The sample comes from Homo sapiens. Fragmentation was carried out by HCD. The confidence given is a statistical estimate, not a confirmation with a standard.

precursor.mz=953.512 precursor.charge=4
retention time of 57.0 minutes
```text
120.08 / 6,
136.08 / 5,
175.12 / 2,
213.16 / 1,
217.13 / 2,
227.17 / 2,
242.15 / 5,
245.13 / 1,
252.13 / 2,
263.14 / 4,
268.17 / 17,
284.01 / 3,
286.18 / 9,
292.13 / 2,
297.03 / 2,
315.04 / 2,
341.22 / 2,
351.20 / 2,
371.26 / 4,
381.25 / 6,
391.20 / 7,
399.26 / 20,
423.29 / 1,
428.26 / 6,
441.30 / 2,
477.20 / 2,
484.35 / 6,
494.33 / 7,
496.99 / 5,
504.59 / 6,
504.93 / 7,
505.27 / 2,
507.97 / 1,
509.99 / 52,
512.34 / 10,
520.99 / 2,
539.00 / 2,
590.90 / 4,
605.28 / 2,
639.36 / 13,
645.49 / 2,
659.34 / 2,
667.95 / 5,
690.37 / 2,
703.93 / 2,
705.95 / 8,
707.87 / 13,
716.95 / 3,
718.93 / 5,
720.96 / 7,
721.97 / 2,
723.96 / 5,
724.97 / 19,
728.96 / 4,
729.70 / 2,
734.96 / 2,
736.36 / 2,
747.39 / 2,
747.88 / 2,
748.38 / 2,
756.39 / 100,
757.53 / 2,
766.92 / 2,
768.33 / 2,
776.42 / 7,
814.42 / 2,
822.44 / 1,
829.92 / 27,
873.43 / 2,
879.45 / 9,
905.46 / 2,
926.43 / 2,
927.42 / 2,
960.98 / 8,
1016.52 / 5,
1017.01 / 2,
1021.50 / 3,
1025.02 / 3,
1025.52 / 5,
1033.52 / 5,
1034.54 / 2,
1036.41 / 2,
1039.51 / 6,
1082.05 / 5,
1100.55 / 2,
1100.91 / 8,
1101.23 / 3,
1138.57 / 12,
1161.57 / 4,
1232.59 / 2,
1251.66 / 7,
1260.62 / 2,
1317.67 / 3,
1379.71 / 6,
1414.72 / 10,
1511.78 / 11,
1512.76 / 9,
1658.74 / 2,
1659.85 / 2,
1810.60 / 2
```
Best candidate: ATLLLPSYEKYGTIVIQYVFPPGVQGAEHPNPGVR, high, 99%
Mods: none
Calculated mass: 3810.0145 Da
Matched intensity: 61%
Source protein: Probable E3 ubiquitin-protein ligase DTX3 (DTX3, Q8N9I9)
Location: 225-259
Species: Homo sapiens
Labelled peaks:
mz,ion
120.08,imm F
136.08,imm Y
175.12,y1
213.16,int IV
217.13,int FP-CO
227.17,int LL
242.15,int IQ
245.13,int FP
252.13,int PPG
263.14,y5-NH3++
268.17,b3-H2O
286.18,b3
292.13,int QY
341.22,int VIQ
351.20,int PPGV
381.25,b4-H2O
391.20,int QYV
399.26,b4
428.26,y4
441.30,int TLLL
477.20,int PSYE
484.35,a5
494.33,b5-H2O
504.59,y15+++
504.93,y15+++ isotope
512.34,b5
639.36,y6
659.34,y13++
707.87,y14++
747.39,y15-H2O++
747.88,y15-NH3++
748.38,y15-NH3++ isotope
756.39,y15++
766.92,b14-H2O++
776.42,y7
829.92,y16++
879.45,y17++
905.46,y8
960.98,y18++
1025.02,y19++
1025.52,y19++ isotope
1033.52,y10
1100.55,y30+++
1161.57,y11
1317.67,y13
1414.72,y14
1511.78,y15